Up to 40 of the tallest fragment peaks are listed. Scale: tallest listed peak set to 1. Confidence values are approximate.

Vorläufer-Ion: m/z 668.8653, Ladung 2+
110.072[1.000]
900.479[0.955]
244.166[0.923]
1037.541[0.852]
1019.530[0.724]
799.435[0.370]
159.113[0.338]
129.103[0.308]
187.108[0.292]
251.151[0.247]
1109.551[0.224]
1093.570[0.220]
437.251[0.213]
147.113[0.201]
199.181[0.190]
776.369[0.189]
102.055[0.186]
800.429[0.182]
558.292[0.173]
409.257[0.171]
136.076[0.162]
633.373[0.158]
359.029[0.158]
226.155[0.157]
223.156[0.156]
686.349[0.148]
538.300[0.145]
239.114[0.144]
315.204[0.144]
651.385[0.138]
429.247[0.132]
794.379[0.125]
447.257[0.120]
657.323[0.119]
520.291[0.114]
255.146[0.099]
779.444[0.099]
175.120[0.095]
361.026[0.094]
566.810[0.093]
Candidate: SVLHTIQENAPK (firm, 99%)
Modifications: none | Chemical formula: C58H97N17O19 | Theoretical neutral mass: 1335.7147 Da | Error: +1.0 ppm | Share of listed intensity explained: 83% | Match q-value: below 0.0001 | Neutral mass: 1335.716 Da | Stretches of unproven order: S1-V2
Ion assignments:
| m/z | ion |
|---|---|
| 102.055 | imm E |
| 110.072 | imm H |
| 129.103 | y1-H2O |
| 147.113 | y1 |
| 159.113 | a2 |
| 187.108 | b2 |
| 223.156 | int(LH-CO) |
| 226.155 | y2-H2O |
| 239.114 | int(HT) |
| 244.166 | y2 |
| 251.151 | int(LH) |
| 315.204 | y3 |
| 409.257 | a4 |
| 429.247 | y4 |
| 437.251 | b4 |
| 520.291 | b5-H2O |
| 538.300 | b5 |
| 558.292 | y5 |
| 566.810 | y10-H2O^2 |
| 633.373 | b6-H2O |
| 651.385 | b6 |
| 686.349 | y6 |
| 779.444 | b7 |
| 799.435 | y7 |
| 900.479 | y8 |
| 1019.530 | y9-H2O |
| 1037.541 | y9 |
| 1093.570 | b10 |

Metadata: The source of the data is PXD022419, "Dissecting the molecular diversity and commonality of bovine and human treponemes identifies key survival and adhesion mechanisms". Digestion of the proteins employed trypsin. MS/MS acquired on Q Exactive.